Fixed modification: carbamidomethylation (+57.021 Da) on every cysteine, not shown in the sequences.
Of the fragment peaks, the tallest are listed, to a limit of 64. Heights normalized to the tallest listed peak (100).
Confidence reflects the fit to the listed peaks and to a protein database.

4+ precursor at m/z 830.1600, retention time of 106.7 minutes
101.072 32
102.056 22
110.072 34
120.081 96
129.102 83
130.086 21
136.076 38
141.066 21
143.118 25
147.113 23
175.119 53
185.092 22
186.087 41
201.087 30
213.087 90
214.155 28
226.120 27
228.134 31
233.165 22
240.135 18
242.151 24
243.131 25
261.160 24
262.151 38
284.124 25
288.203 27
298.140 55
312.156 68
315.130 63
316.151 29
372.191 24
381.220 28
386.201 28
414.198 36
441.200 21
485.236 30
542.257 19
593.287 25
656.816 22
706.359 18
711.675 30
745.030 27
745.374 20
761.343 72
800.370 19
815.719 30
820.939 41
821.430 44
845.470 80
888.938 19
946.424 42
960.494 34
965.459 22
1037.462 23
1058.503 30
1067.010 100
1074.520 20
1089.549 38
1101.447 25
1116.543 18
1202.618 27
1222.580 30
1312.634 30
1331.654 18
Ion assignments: 101.072 imm. Q; 102.056 imm. E; 110.072 imm. H; 120.081 imm. F; 175.119 y1+; 186.087 b3+; 262.151 y2+; 284.124 int. APD; 312.156 int. PDV; 315.130 b4+; 386.201 a5+; 414.198 b5+; 542.257 b6+; 593.287 int. PQMHV; 656.816 y12++; 711.675 y19+++; 761.343 y7+; 888.938 b17++; 946.424 y9+; 1058.503 y19-NH3++; 1067.010 y19++; 1074.520 y10+; 1116.543 y20++; 1222.580 y22++; 1312.634 y12+
Candidates: {"GGAEVQIFAPDVPQMHVIDHTKGQPSEGESR with an M+1 precursor": "90%"}
Mods: none
Calculated monoisotopic mass: 3315.5942 Da
Matched intensity: 45%
Bond coverage: 14 of 30
Protein match: Glutamine amidotransferase-like class 1 domain-containing protein 3, mitochondrial (GATD3, P0DPI2)
Observed mass: 3316.611 Da (M+1 peak)
Order not fixed by the main ion series: G1-A3, I7-A9, P10-D11, P13-V17, I18-D19, H20-T21, G23-Q24, P25-E29

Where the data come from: Sample: Homo sapiens. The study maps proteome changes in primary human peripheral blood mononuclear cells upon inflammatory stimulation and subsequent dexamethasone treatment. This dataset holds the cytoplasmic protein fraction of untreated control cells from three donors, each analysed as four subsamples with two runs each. Protease for the digest: trypsin. Fragmentation type: HCD.